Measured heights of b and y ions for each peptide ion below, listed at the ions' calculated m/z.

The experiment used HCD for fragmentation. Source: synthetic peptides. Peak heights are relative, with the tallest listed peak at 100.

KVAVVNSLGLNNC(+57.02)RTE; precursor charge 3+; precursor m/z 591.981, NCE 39
	148.060   14 y1
	228.171   4 b2
	249.108   9 y2
	299.208   8 b3
	306.197   2 b6^2
	349.713   8 b7^2
	398.276   32 b4
	405.209   20 y3
	497.345   30 b5
	565.240   34 y4
	611.388   23 b6
	679.283   52 y5
	698.420   38 b7
	793.326   100 y6
	811.504   3 b8
	868.525   21 b9
	906.410   15 y7
	963.431   91 y8
	981.609   3 b10
	1076.515   4 y9
	1163.547   3 y10

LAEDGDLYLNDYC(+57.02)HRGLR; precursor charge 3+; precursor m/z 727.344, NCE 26
	175.119   2 y1
	185.128   26 b2
	314.171   5 b3
	429.198   4 b4
	481.243   6 y7^2
	538.756   1 y8^2
	595.778   8 y9^2
	601.246   2 b6
	652.320   16 y10^2
	714.330   1 b7
	733.852   29 y11^2
	790.394   23 y12^2
	847.907   8 y13^2
	876.418   39 y14^2
	933.931   61 y15^2
	961.478   3 y7
	998.453   100 y16^2
	1033.971   50 y17^2

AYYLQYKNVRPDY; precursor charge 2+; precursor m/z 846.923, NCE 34
	182.081   1 y1
	235.108   100 b2
	297.108   3 y2
	394.161   16 y3
	398.171   85 b3
	446.238   3 y7^2
	511.255   11 b4
	527.769   3 y8^2
	550.262   17 y4
	591.799   4 y9^2
	639.314   5 b5
	648.341   13 y10^2
	649.330   12 y5
	650.346   3 b10^2
	729.872   10 y11^2
	756.386   4 b12^2
	763.373   33 y6
	802.377   1 b6
	811.404   2 y12^2
	891.468   44 y7
	1044.515   1 b8
	1054.532   54 y8
	1143.583   1 b9
	1182.590   44 y9
	1295.674   27 y10
	1299.684   2 b10
	1458.738   12 y11

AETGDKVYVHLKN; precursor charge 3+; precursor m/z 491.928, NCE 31
	131.081   2 y2^2
	133.061   12 y1
	201.087   60 b2
	256.153   9 y4^2
	261.156   25 y2
	302.135   4 b3
	305.687   4 y5^2
	374.240   14 y3
	387.219   2 y6^2
	500.801   10 y8^2
	511.299   26 y4
	550.772   6 b10^2
	558.314   8 y9^2
	586.825   22 y10^2
	602.278   4 b6
	610.367   11 y5
	637.349   100 y11^2
	671.362   5 b12^2
	701.346   9 b7
	701.870   16 y12^2
	773.430   15 y6
	864.410   6 b8
	872.499   11 y7
	963.478   4 b9